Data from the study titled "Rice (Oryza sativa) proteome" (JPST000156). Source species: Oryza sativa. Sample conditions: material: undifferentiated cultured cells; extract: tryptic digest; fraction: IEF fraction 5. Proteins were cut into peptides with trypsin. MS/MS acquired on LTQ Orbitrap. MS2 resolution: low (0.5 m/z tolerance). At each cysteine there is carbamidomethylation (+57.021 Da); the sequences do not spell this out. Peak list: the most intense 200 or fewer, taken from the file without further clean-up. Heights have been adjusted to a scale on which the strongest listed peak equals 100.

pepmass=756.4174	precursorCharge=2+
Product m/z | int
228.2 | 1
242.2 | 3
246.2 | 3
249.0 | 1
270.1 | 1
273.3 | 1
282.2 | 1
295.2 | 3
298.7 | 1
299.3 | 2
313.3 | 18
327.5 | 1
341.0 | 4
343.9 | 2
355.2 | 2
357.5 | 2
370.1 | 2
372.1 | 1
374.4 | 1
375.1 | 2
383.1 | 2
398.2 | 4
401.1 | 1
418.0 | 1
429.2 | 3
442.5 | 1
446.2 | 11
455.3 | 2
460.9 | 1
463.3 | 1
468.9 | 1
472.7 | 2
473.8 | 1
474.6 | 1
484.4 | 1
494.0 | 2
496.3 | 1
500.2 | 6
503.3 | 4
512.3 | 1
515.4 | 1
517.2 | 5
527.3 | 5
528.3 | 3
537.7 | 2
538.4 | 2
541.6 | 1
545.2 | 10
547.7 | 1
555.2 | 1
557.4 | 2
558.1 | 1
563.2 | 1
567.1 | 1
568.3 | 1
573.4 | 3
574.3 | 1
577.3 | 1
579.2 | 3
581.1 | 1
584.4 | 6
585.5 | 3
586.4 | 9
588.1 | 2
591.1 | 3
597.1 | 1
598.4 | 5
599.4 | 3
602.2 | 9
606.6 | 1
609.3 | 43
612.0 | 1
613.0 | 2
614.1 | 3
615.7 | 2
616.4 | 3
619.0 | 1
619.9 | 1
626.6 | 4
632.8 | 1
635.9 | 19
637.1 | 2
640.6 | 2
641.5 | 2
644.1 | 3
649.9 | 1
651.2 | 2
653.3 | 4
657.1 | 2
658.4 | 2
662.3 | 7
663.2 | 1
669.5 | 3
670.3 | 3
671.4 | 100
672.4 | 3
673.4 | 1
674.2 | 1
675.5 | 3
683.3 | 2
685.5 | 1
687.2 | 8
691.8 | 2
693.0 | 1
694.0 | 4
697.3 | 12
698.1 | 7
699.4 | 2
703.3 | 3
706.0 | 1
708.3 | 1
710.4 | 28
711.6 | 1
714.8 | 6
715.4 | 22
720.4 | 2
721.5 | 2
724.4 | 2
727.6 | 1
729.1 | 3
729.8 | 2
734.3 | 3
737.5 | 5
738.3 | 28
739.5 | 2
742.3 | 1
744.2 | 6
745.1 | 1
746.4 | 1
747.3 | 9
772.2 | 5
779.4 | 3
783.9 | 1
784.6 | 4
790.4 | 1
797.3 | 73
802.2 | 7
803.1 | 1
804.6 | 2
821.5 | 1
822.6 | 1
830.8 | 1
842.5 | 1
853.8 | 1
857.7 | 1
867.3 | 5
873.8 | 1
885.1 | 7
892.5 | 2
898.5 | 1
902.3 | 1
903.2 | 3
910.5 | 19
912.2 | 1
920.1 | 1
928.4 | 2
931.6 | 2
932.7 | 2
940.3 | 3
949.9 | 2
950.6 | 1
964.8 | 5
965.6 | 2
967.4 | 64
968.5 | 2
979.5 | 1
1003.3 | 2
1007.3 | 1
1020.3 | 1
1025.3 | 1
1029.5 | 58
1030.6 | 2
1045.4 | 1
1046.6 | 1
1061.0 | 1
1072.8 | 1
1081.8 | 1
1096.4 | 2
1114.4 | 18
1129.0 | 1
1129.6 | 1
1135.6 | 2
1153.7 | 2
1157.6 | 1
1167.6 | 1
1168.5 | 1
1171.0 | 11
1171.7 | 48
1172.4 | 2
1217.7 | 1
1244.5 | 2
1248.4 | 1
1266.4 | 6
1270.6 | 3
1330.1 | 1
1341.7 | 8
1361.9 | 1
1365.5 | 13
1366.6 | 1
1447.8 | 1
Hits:
* AVAVGFGISTPEHVK: almost certain
Mods: none
Elemental formula: C69H110N18O20
Calculated monoisotopic mass: 1510.8144 Da
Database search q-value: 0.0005
Precursor neutral mass: 1510.820 Da
What each peak is:
| m/z | ion |
|---|---|
| 246.2 | y2 |
| 609.3 | y5 |
| 710.4 | y6 |
| 797.3 | y7 |
| 910.5 | y8 |
| 967.4 | y9 |
| 1114.4 | y10 |
| 1171.7 | y11 |
| 586.4 | y11^2+ |
| 1270.6 | y12 |
| 635.9 | y12^2+ |
| 1341.7 | y13 |
| 671.4 | y13^2+ |
| 242.2 | b3 |
| 398.2 | b5 |
| 545.2 | b6 |
| 602.2 | b7 |
| 715.4 | b8 |
| 1365.5 | b14 |
| 779.4 | y7-18 |
| 527.3 | b6-18 |
| 584.4 | b7-18 |
| 697.3 | b8-18 |
| 313.3 | a4 |
| 517.2 | a6 |
| 747.3 | parent-18^2+ |
| 711.6 | y6 M+1 |
| 968.5 | y9 M+1 |
| 1366.6 | b14 M+1 |